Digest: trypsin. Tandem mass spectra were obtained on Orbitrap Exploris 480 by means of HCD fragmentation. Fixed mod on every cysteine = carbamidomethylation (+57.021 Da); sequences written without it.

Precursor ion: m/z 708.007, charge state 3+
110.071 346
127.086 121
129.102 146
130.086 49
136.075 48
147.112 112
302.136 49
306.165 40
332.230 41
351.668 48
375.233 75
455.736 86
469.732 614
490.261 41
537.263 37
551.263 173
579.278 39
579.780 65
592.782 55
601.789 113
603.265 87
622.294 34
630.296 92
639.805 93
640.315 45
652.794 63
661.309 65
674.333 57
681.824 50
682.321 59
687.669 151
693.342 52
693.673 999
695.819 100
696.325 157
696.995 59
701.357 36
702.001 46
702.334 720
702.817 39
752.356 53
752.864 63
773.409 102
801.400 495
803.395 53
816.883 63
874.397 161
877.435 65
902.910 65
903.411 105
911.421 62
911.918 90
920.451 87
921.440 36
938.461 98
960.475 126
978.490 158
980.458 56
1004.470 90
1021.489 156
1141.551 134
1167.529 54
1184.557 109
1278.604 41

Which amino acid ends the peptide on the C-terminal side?
Lysine (K).

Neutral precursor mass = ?
The expression (m/z − 1.00728) × 3 evaluates to 2120.999 Da.

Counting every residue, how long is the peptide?
Length: 18 residues.

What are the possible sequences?
RGQTCVVHYTGMLEDGK(carb)K 85%

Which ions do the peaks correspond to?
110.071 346 imm H
127.086 121 ?
129.102 146 y1-H2O
130.086 49 y1-NH3
136.075 48 imm Y
147.112 112 y1
302.136 49 b5++
306.165 40 ?
332.230 41 ?
351.668 48 b6++
375.233 75 y3
455.736 86 ?
469.732 614 b8++
490.261 41 y4
537.263 37 ?
551.263 173 b9++
579.278 39 ?
579.780 65 ?
592.782 55 y10++
601.789 113 b10++
603.265 87 b5
622.294 34 ?
630.296 92 b11++
639.805 93 ?
640.315 45 ?
652.794 63 y11-NH3++
661.309 65 y11++
674.333 57 a6
681.824 50 ?
682.321 59 ?
687.669 151 ?
693.342 52 ?
693.673 999 ?
695.819 100 b12++
696.325 157 b12++ M+1
696.995 59 ?
701.357 36 ?
702.001 46 precursor-H2O+++
702.334 720 b6
702.817 39 ?
752.356 53 b13++
752.864 63 b13++ M+1
773.409 102 a7
801.400 495 b7
803.395 53 ?
816.883 63 b14++
874.397 161 b15++
877.435 65 ?
902.910 65 b16++
903.411 105 y8-NH3
911.421 62 ?
911.918 90 ?
920.451 87 y8
921.440 36 b8-NH3
938.461 98 b8
960.475 126 ?
978.490 158 ?
980.458 56 ?
1004.470 90 y9-NH3
1021.489 156 y9
1141.551 134 ?
1167.529 54 y10-NH3
1184.557 109 y10
1278.604 41 ?

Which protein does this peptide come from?
Peptidyl-prolyl cis-trans isomerase FKBP1A (FKBP1A, P62942), residues 19 to 36.

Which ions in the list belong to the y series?
y1, y3, y4, y8, y9, y10 and y11.

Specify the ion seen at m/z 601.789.
The peak at m/z 601.789 is the ion b10++, which here means the first 10 residues (RGQTCVVHYT), charge 2+.

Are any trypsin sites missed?
missed=1; after R1.